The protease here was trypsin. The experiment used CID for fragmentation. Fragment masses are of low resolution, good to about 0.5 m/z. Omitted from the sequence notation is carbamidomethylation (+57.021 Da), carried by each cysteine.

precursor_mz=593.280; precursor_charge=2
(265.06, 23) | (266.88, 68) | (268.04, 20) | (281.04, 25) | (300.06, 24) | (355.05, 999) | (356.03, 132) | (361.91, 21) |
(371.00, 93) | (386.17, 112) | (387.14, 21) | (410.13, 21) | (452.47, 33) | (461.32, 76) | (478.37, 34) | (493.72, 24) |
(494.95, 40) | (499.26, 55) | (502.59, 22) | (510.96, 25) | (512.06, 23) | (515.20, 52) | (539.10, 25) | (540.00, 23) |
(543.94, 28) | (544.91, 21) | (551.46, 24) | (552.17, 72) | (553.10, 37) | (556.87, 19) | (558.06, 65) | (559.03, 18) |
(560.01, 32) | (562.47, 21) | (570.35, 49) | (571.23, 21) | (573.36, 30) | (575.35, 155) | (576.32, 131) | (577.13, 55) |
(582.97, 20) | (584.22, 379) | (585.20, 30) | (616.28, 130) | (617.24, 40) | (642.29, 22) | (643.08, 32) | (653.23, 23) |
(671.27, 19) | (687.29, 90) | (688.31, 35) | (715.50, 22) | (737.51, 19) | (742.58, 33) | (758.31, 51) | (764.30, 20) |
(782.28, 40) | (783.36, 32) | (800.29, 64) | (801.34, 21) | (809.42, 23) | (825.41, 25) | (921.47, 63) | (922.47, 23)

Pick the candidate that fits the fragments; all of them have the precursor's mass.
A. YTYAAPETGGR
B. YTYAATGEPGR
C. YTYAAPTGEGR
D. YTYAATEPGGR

D = YTYAATEPGGR. b and y ions matched in the spectrum: 9 for A, 11 for B, 10 for C and 13 for D.

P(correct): 0.99
Peak assignments: 584.22: precursor-H2O^2+, 616.28: y(6), 386.17: y(4), 687.29: y(7), 552.17: b(5)-H2O, 800.29: b(7), 921.47: y(9), 499.26: b(4), 515.20: y(5), 758.31: y(8), 570.35: b(5), 782.28: b(7)-H2O, 617.24: y(6) isotope, 688.31: y(7) isotope, 922.47: y(9) isotope, 265.06: b(2), 653.23: b(6)-H2O, 571.23: b(5) isotope, 801.34: b(7) isotope, 387.14: y(4) isotope, 410.13: b(3)-H2O, 671.27: b(6)